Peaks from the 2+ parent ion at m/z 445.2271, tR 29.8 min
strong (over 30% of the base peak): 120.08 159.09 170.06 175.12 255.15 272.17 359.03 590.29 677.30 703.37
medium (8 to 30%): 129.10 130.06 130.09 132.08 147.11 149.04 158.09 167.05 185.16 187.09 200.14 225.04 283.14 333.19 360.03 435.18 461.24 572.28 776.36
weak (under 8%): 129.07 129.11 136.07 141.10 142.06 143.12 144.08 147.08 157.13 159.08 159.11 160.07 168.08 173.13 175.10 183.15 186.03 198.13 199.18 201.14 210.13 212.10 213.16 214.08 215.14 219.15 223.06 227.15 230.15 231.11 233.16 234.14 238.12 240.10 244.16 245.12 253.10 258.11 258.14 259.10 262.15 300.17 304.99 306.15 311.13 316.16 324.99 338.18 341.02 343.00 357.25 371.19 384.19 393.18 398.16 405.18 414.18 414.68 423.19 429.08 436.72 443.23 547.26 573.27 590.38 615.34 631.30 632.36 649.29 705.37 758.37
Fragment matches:
175.12  y(1)
262.15  y(2)
333.19  y(3)
461.24  y(4)
590.29  y(5)
703.37  y(6)
300.17  b(2)
158.09  y(1)-17
245.12  y(2)-17
316.16  y(3)-17
443.23  y(4)-18
572.28  y(5)-18
272.17  a(2)
436.72  precursor-17^2
371.19  int. LEQ
129.11  imm. R
159.09  imm. W
Candidates: {"WLEQASR": "confident"}
Calculated mass: 888.4454 Da; Precursor mass error: -6.4 ppm; Matched intensity: 36%; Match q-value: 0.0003; From protein: Kinetochore-associated protein 1 (Kntc1, Q8C3Y4); Protein's organism: Mus musculus; Measured neutral mass: 888.440 Da

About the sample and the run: Origin (species): Mus musculus. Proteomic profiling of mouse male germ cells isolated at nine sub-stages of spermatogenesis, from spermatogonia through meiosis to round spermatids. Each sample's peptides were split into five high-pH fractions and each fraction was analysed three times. Lysis in urea/thiourea/SDS buffer, DTT reduction, IAM alkylation, trypsin digestion; high-pH reversed-phase fractionation into five fractions; Ultimate 3000 nanoLC with Q Exactive HF data-dependent MS/MS. Recorded for this sample: material: male germ cells; fraction: fraction 2. Enzyme used for proteolysis: trypsin. The instrument was Q Exactive HF, and the fragmentation method was HCD.